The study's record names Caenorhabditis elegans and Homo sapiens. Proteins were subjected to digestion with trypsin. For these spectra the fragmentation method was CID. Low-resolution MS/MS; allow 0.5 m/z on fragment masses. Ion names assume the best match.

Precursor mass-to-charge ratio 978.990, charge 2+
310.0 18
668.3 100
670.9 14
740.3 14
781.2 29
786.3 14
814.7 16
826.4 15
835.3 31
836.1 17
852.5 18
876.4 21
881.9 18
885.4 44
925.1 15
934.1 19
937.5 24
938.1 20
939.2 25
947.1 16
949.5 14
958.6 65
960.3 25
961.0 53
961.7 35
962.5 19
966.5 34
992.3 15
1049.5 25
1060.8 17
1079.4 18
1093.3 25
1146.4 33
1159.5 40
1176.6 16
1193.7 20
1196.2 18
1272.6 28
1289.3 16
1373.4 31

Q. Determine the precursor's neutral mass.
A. From (m/z − 1.00728) × 2 we get 1955.965 Da.

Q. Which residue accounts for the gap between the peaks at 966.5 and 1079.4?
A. The difference is 112.9, which corresponds to leucine or isoleucine (L/I), residue mass 113.1.

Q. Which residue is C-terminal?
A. Lysine (K)

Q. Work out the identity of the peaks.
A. 310.0 y(2)+ +YK, 668.3 y(6)+, 781.2 y(7)+ +I, 852.5 y(8)+ +A, 966.5 y(9)+ +N, 1079.4 y(10)+ +L, 1193.7 y(11)+ +N, 835.3 y(15)++, 885.4 y(16)++ +V, 949.5 y(9)-NH3+, 826.4 y(15)-H2O++, 1159.5 b(11)-NH3+, 1272.6 b(12)-NH3+, 1176.6 b(11)+ or y(11)-NH3+

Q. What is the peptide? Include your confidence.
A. STVSM[+15.9949]NQNLNAISSAIYK (prob. 99%)

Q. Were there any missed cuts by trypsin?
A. No.

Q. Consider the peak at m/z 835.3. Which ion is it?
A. The ion y(15)++ gives the peak at m/z 835.3; it corresponds to the last 15 residues (SMNQNLNAISSAIYK), charge 2+.

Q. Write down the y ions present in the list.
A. y2, y6, y7, y8, y9, y10, y11, y15 and y16.